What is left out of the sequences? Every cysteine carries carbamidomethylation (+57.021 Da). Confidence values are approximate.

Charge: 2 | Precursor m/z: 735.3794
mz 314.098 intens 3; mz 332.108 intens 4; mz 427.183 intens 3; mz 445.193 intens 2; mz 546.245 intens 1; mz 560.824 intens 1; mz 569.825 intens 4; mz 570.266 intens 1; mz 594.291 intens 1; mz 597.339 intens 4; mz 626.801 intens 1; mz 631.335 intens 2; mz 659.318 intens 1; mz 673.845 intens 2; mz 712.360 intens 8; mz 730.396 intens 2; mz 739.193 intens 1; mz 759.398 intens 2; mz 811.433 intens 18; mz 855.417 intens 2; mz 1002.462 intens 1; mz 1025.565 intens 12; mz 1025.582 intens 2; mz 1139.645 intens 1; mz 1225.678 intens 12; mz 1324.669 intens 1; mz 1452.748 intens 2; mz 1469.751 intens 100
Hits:
1. DESLK[+86.0368]VDEHLAK, high
Mass error: +2.3 ppm
Share of listed intensity explained: 91%
Cleavages seen: 9 of 11
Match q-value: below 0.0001
Source protein: Annexin A3 (Anxa3, O35639)
Position in protein: 165-176
Measured neutral mass: 1468.744 Da
Stretches of unproven order: D1-E2, A11-K12
Assignments: 314.098 -> b3-H2O, 332.108 -> b3, 427.183 -> b4-H2O, 445.193 -> b4, 560.824 -> y9-H2O^2, 569.825 -> y9^2, 570.266 -> b9^2, 597.339 -> y5, 626.801 -> b10^2, 659.318 -> b5, 712.360 -> y6, 811.433 -> y7, 855.417 -> b7-H2O, 1002.462 -> b8, 1025.565 -> y8, 1225.678 -> y10, 1469.751 -> prec

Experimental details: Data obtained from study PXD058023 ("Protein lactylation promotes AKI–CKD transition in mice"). Sample organism: Mus musculus. Sample conditions: material: kidney. enzyme=trypsin. For these measurements the instrument was timsTOF Pro. Fragments with a clear isotope pattern were recalculated as singly charged ions.